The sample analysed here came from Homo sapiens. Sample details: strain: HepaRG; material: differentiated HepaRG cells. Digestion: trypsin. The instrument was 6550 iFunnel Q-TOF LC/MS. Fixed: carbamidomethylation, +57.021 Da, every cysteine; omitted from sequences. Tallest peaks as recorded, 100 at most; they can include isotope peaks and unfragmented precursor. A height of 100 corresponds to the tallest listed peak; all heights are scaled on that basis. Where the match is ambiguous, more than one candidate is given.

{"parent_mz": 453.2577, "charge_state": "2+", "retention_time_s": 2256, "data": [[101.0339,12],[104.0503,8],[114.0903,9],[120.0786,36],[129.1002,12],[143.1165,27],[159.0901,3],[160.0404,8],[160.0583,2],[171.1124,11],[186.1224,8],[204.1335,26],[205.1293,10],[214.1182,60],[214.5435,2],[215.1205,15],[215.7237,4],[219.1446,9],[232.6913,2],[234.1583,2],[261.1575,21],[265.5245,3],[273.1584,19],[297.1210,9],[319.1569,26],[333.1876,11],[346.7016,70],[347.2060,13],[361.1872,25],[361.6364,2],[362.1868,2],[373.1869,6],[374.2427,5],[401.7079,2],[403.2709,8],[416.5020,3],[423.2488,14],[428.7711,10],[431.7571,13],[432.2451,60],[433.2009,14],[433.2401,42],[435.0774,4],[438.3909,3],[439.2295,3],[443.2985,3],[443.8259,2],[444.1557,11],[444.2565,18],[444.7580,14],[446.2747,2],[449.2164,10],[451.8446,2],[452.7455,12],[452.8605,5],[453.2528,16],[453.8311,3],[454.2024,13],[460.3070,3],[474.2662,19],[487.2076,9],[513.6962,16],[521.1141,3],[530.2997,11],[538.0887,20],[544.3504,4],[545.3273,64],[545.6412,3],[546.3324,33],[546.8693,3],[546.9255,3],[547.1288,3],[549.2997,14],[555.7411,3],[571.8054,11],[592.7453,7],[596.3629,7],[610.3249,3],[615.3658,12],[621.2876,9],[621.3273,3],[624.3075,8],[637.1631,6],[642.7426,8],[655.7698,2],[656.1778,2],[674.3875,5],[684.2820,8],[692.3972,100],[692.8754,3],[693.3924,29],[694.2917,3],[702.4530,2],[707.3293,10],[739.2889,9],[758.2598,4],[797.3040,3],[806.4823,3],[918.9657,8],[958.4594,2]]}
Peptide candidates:
#1 (+43.01)-GLFIIDGK	fairly confident
Formula: C42H68N10O12 | Theoretical neutral mass: 904.5018 Da | Precursor mass error: -1.1 ppm | Matched intensity: 53% | Protein: Peroxiredoxin-2 (PRDX2, P32119) | Residues: 128-135 | Organism: Homo sapiens | Measured neutral mass: 904.501 Da | Residues the ladder does not order: G7-K8
Matched peaks:
mz,ion
101.0339,b1
120.0786,immonium F
129.1002,y1-H2O
186.1224,a2
204.1335,y2
214.1182,b2
215.1205,b2 isotope
261.1575,LF internal
319.1569,y3
333.1876,a3
346.7016,y6++
347.2060,y6++ isotope
361.1872,b3
362.1868,b3 isotope
374.2427,LFI internal
432.2451,y4
444.2565,precursor-H2O++
444.7580,precursor-H2O++ isotope
446.2747,a4
474.2662,b4
545.3273,y5
546.3324,y5 isotope
674.3875,y6-H2O
692.3972,y6